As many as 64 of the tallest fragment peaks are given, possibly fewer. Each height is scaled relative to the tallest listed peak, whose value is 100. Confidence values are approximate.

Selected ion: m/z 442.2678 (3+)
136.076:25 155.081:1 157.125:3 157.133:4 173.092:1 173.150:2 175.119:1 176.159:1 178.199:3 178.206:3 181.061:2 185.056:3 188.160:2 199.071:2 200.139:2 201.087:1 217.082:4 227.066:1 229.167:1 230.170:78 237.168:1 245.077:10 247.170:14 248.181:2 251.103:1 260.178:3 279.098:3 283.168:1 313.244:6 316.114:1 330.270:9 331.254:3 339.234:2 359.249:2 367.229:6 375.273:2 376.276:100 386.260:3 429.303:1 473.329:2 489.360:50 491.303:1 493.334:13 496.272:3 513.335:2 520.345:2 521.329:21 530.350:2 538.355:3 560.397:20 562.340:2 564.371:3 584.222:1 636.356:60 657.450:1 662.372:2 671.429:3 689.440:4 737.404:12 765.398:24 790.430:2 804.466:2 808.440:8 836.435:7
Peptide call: K[TMT6plex]YDEAIK[TMT6plex], probability 85%
Modified residues: a TMT 6/10/11-plex tag on K1 and a TMT 6/10/11-plex tag on K7; Molecular formula: C55[13C]8H103N11[15N]2O17; Calculated mass: 1323.7804 Da; Mass error: +0.9 ppm; Observed mass: 1323.782 Da; Residues whose order the peaks leave open: K1-Y2
Ions assigned:
* 136.076 = imm(Y)
* 173.092 = internal-EA-CO
* 201.087 = internal-EA
* 217.082 = internal-DE-CO
* 227.066 = internal-DE-H2O
* 230.170 = tag ion
* 245.077 = internal-DE
* 251.103 = internal-YD-CO
* 279.098 = internal-YD
* 316.114 = internal-DEA
* 330.270 = a1
* 359.249 = y1-NH3
* 376.276 = y1
* 489.360 = y2
* 493.334 = a2
* 521.329 = b2
* 560.397 = y3
* 636.356 = b3
* 671.429 = y4-H2O
* 689.440 = y4
* 737.404 = a4
* 765.398 = b4
* 804.466 = y5
* 808.440 = a5
* 836.435 = b5

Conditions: The biological material was derived from Mus musculus. Conditions of this sample: run type: fraction series; material: liver; genotype: Hlcs floxed; time: 24 h fasted; tmt mix: eGFP-injected control and iCre-injected Hlcs liver knockout; fraction: 15. Proteins were cut into peptides with trypsin. Recorded with HCD fragmentation (instrument: Orbitrap Fusion Lumos).